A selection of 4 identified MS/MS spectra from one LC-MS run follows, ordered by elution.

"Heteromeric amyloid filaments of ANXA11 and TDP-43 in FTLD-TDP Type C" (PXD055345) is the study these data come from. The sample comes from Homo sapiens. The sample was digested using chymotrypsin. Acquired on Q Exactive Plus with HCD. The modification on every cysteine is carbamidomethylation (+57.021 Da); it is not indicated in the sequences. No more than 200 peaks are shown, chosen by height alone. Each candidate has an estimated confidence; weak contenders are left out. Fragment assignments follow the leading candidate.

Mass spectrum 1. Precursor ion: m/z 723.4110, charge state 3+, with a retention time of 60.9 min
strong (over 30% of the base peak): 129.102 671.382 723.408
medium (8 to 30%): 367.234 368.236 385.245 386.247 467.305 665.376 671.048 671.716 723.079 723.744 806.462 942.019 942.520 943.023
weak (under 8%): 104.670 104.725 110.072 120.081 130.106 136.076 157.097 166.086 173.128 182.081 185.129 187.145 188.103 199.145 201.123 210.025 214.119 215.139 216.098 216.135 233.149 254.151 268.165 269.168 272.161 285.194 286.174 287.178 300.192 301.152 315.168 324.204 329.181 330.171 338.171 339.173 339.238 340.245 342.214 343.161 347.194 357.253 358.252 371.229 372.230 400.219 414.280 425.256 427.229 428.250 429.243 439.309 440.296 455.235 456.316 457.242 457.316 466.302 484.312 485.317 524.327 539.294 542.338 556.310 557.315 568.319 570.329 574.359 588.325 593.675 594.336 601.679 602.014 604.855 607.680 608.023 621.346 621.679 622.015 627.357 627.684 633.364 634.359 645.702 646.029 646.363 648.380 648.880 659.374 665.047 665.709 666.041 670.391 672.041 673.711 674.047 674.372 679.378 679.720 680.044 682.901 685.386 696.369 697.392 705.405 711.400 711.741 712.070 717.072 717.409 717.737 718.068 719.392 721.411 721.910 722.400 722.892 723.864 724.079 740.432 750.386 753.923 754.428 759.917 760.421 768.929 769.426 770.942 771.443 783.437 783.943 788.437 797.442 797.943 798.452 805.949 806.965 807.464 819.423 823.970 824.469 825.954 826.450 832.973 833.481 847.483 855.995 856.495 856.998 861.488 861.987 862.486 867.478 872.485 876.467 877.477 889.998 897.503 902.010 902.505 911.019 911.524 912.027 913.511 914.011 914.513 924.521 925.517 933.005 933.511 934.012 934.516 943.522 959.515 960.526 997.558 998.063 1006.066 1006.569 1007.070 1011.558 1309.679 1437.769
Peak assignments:
mz,ion
129.102,a2
130.106,a2 M+1
157.097,b2
188.103,internal NT-28
199.145,internal VV
214.119,internal VN
215.139,y2-18
216.098,internal NT
216.135,internal SK
233.149,y2
268.165,b3-17
285.194,b3
301.152,internal KGD
315.168,internal INS
324.204,b4-18
329.181,y3-18
330.171,y3-17
342.214,b4
343.161,internal GDVA
347.194,y3
400.219,internal VKGD
427.229,internal PNSK
428.250,y4-18
429.243,a5
457.242,b5
556.310,b6
557.315,b6 M+1
574.359,y5
604.855,b12^2+
627.357,b7
648.380,b13^2+
648.880,b13^2+ M+1
671.048,y19^3+
671.382,y19^3+ M+1
671.716,y19^3+ M+2
717.072,parent-18^3+
717.409,parent-17^3+
717.737,parent-17^3+ M+1
718.068,parent-17^3+ M+2
721.411,y13^2+
721.910,y13^2+ M+1
723.079,parent^3+
723.408,parent^3+ M+1
723.744,parent^3+ M+2
724.079,parent^3+ M+3
753.923,b15^2+
754.428,b15^2+ M+1
770.942,y14^2+
771.443,y14^2+ M+1
788.437,b16-18^2+
797.442,b16^2+
797.943,y15-17^2+
806.462,y15^2+
806.965,y15^2+ M+1
807.464,y15^2+ M+2
847.483,y16-17^2+
855.995,y16^2+
856.495,y16^2+ M+1
856.998,y16^2+ M+2
861.488,b17^2+
861.987,b17^2+ M+1
862.486,b17^2+ M+2
872.485,y8
902.010,b18-18^2+
902.505,b18-18^2+ M+1
911.019,b18^2+
911.524,b18^2+ M+1
912.027,b18^2+ M+2
913.511,y17^2+
914.011,y17^2+ M+1
914.513,y17^2+ M+2
933.005,y18-18^2+
933.511,y18-17^2+
934.012,y18-17^2+ M+1
934.516,y18-17^2+ M+2
942.019,y18^2+
942.520,y18^2+ M+1
943.023,y18^2+ M+2
943.522,y18^2+ M+3
959.515,y9
960.526,y9 M+1
997.558,y19-17^2+
998.063,y19-17^2+ M+1
1006.066,y19^2+
1006.569,y19^2+ M+1
1007.070,y19^2+ M+2
Peptide matches:
1) GVKGDVAVVRINSPNSKVNTL via the M+1 peak - 99%
PTMs: none; Calculated monoisotopic mass: 2166.2121 Da; Matched intensity: 65%; Bond coverage: 14 of 20; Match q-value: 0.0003

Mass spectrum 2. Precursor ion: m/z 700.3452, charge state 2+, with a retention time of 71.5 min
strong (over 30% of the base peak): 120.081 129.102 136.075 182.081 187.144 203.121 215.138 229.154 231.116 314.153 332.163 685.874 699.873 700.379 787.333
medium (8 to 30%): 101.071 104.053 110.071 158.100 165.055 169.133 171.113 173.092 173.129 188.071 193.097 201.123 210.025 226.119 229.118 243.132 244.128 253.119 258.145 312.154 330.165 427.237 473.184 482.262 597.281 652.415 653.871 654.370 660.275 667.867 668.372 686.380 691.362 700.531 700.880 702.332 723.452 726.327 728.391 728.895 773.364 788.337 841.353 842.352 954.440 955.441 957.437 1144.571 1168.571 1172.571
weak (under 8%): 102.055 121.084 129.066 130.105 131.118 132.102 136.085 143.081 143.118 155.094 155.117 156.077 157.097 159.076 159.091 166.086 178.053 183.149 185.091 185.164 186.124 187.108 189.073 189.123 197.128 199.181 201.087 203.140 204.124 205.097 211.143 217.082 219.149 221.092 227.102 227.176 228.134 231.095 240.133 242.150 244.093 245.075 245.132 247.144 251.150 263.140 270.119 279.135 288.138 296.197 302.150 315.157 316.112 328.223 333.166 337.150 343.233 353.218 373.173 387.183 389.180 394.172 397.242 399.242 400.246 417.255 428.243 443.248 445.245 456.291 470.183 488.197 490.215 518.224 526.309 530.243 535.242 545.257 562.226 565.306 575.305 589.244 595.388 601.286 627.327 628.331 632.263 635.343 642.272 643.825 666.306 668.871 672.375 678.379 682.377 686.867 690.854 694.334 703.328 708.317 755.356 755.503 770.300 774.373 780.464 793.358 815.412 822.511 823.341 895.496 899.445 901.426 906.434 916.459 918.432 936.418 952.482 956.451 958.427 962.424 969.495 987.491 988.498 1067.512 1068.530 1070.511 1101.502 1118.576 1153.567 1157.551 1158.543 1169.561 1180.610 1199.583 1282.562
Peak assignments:
mz,ion
102.055,imm E
104.053,imm M
136.075,imm Y
182.081,y1
203.121,a2
204.124,a2 M+1
231.116,b2
253.119,y2
314.153,b3-18
315.157,b3-18 M+1
328.223,internal TII
332.163,b3
333.166,b3 M+1
373.173,internal EDK
417.255,a4
427.237,b4-18
428.243,b4-18 M+1
443.248,internal TIID
445.245,b4
473.184,internal IDED
482.262,y4
488.197,internal DEDK
597.281,y5
708.317,y6-18
726.327,y6
823.341,y7-18
841.353,y7
842.352,y7 M+1
936.418,y8-18
954.440,y8
955.441,y8 M+1
956.451,y8 M+2
1067.512,y9
1168.571,y10
1199.583,b11-18
Peptide matches:
1) MVTIIDEDKTAY via the M+1 peak - 99%
PTMs: none; Calculated monoisotopic mass: 1397.6748 Da; Matched intensity: 26%; Bond coverage: 9 of 11; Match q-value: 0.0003

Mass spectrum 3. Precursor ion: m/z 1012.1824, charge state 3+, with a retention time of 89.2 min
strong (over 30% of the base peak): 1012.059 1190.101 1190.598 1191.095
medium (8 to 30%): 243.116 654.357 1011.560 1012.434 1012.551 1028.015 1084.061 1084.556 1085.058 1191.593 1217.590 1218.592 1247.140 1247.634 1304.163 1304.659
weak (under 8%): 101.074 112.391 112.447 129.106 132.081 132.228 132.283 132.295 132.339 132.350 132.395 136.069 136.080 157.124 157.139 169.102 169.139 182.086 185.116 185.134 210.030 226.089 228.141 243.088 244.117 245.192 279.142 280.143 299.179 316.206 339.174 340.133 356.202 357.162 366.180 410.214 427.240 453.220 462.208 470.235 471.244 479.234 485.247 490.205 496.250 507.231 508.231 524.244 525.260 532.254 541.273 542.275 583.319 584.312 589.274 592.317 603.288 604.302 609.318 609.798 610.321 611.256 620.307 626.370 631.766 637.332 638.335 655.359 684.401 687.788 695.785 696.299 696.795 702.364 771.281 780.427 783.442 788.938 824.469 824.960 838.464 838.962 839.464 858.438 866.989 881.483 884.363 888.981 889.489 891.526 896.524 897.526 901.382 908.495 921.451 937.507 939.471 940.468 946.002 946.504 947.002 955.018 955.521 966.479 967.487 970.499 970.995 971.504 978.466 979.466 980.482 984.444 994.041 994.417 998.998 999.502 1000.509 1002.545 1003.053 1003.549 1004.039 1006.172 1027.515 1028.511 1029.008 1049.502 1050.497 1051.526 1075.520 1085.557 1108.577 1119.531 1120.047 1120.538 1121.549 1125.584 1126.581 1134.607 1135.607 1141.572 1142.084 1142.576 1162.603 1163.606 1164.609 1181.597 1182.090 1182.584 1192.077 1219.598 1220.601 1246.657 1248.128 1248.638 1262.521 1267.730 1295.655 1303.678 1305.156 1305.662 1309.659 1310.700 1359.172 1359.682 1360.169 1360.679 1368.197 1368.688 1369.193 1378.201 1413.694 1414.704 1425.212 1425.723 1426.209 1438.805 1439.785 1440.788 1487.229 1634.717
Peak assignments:
mz,ion
357.162,internal CPV
470.235,internal LNQN
524.244,b5-17
525.260,y11^2+
541.273,b5
542.275,b5 M+1
637.332,b6-17
638.335,b6-17 M+1
654.357,b6
655.359,b6 M+1
908.495,b17^2+
921.451,y9
970.499,y19^2+
970.995,y19^2+ M+1
971.504,y19^2+ M+2
978.466,y10
979.466,y10 M+1
998.998,y20^2+
999.502,y20^2+ M+1
1027.515,y21^2+
1028.015,y21^2+ M+1
1028.511,y21^2+ M+2
1029.008,y21^2+ M+3
1049.502,y11
1050.497,y11 M+1
1084.061,y22^2+
1084.556,y22^2+ M+1
1085.058,y22^2+ M+2
1085.557,y22^2+ M+3
1141.572,y23^2+
1181.597,y24-17^2+
1182.090,y24-17^2+ M+1
1182.584,y24-17^2+ M+2
1190.101,y24^2+
1190.598,b12
1191.593,b12 M+1
1217.590,y13
1218.592,y13 M+1
1219.598,y13 M+2
1220.601,y13 M+3
1246.657,y25^2+
1303.678,y26^2+
1359.172,y27-17^2+
1359.682,y27-17^2+ M+1
1413.694,y15
1414.704,y15 M+1
Peptide matches:
1) ALNQNLPDLGGPRLCPVPAAGGARSPSSPY via the M+2 peak - 90%
PTMs: only the fixed ones; Calculated monoisotopic mass: 3031.5298 Da; Matched intensity: 41%; Bond coverage: 14 of 29; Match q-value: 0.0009

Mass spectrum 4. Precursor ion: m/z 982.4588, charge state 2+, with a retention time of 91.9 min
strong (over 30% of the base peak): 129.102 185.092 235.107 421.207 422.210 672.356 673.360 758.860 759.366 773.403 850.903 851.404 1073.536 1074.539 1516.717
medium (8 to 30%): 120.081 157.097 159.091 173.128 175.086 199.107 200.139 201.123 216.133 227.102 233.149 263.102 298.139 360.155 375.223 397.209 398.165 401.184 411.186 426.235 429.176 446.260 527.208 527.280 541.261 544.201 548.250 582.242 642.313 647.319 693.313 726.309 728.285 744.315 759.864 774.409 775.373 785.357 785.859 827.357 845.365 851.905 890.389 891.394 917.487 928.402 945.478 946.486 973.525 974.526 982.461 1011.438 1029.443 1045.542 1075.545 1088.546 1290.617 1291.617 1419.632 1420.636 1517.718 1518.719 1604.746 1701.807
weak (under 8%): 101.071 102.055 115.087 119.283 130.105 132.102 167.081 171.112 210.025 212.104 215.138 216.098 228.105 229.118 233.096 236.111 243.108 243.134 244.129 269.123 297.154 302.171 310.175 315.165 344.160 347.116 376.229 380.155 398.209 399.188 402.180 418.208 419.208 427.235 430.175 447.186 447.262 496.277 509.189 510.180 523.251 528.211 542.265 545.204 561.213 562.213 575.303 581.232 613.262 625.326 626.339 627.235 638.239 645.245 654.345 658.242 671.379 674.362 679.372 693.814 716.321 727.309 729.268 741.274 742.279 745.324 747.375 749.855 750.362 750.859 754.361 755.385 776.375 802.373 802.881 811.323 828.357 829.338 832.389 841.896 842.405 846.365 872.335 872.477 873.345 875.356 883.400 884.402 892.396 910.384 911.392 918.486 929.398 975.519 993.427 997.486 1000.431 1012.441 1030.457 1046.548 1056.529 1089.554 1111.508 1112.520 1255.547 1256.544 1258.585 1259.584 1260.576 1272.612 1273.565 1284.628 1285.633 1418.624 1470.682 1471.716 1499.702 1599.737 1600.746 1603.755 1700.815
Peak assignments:
mz,ion
101.071,imm Q
102.055,imm E
120.081,imm F
132.102,y1
215.138,y2-18
233.149,y2
402.180,b3-17
548.250,b4
647.319,b5
747.375,a6
775.373,b6
776.375,b6 M+1
832.389,b7
890.389,y8
891.394,y8 M+1
892.396,y8 M+2
917.487,a8
918.486,a8 M+1
945.478,b8
946.486,b8 M+1
1000.431,y9-18
1045.542,a9
1046.548,a9 M+1
1073.536,b9
1074.539,b9 M+1
1075.545,b9 M+2
1284.628,b11
1285.633,b11 M+1
1470.682,b13
1599.737,b14
1600.746,b14 M+1
Peptide matches:
1) DRFEVQGLQPNGEEMTL via the M+1 peak - 90%
PTMs: none; Calculated monoisotopic mass: 1961.9153 Da; Matched intensity: 17%; Bond coverage: 11 of 16; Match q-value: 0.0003